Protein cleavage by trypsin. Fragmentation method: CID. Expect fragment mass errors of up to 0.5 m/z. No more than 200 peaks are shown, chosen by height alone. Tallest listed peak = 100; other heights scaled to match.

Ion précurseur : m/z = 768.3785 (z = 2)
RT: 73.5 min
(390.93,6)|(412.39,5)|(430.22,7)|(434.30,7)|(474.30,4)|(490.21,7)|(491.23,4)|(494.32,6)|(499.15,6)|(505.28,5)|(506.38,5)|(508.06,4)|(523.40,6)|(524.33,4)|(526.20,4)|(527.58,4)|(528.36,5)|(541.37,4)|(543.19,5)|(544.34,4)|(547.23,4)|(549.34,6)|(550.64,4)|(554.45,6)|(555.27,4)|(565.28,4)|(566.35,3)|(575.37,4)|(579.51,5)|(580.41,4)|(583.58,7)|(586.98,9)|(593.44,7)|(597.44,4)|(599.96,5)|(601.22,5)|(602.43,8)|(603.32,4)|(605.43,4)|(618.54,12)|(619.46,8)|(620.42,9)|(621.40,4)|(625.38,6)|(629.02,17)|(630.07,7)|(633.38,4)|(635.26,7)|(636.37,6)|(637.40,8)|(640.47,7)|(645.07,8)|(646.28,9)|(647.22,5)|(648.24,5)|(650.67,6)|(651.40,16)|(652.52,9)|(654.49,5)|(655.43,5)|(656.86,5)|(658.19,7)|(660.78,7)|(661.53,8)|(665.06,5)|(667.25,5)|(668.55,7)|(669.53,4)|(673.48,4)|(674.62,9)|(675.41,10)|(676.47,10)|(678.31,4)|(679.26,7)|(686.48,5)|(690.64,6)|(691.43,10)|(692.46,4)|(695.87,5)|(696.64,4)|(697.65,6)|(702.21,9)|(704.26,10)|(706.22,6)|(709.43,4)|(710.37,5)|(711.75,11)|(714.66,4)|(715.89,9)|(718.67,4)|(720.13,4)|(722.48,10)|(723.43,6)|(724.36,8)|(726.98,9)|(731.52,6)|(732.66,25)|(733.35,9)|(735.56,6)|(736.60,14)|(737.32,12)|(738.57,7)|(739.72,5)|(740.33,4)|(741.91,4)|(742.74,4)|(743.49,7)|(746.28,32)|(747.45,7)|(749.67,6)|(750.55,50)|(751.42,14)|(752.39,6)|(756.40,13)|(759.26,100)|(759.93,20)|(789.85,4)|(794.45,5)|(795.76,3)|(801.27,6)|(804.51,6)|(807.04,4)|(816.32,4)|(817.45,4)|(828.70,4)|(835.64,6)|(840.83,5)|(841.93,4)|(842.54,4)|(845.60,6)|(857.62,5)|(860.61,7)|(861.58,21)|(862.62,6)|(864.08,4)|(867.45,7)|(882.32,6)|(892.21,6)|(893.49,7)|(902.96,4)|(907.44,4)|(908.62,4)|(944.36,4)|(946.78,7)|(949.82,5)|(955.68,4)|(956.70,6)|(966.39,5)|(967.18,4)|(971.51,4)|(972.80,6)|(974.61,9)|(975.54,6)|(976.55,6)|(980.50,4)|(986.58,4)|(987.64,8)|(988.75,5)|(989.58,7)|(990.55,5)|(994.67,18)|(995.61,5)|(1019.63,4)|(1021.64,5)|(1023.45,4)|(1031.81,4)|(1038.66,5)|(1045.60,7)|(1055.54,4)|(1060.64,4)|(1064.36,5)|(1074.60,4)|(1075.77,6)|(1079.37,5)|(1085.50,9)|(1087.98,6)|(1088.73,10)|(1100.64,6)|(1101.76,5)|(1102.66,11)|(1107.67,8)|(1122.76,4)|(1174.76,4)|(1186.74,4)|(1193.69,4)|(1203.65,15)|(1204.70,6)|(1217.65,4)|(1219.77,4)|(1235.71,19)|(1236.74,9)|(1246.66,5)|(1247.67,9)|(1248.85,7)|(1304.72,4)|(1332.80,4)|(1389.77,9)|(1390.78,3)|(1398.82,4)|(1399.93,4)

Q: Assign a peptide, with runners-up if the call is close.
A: HYFNIGIAADTE[Carbamidomethyl]K
Chance of being right: 85%

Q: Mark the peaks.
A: 759.26 parent-H2O^2+, 861.58 y8, 1235.71 y11, 1203.65 b11, 618.54 y11^2+, 1102.66 b10, 675.41 b5, 1088.73 y10, 691.43 y6, 620.42 y5, 1236.74 y11 13C, 1389.77 b12, 974.61 y9, 987.64 b9, 434.30 y3, 804.51 y7, 1204.70 b11 13C, 845.60 b7, 549.34 y4, 975.54 y9 13C, 862.62 y8 13C, 988.75 b9 13C, 1398.82 y12, 673.48 y6-H2O, 621.40 y5 13C, 692.46 y6 13C, 1399.93 y12 13C, 1390.78 b12 13C

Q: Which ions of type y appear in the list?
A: y3, y4, y5, y6, y7, y8, y9, y10, y11 and y12.

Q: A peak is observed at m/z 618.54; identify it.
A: m/z 618.54 is assigned as y11^2+, that is, the last 11 residues (FNIGIAADTEK), charge 2+.

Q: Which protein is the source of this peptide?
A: Dihydrolipoyllysine-residue acetyltransferase component of pyruvate dehydrogenase complex (pdhC, P21883), residues 302 to 314.

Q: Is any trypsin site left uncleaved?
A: No missed sites.